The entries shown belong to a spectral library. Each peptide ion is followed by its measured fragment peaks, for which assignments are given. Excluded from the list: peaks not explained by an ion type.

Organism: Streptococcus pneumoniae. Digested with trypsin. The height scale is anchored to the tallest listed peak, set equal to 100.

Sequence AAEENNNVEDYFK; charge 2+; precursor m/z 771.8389
115.087,54.3 [a2]
120.081,22.9 [immonium F]
143.081,47.9 [b2]
259.093,35.6 [EE internal]
294.182,54.3 [y2]
457.243,45.3 [y3]
572.272,64.4 [y4]
800.383,75.6 [y6]
914.428,58.8 [y7]
954.389,35.9 [b9-NH3]
1028.469,37.0 [y8]
1125.476,38.8 [y9-NH3]
1142.510,100.0 [y9]
1271.560,64.8 [y10]
Confidence: 0.99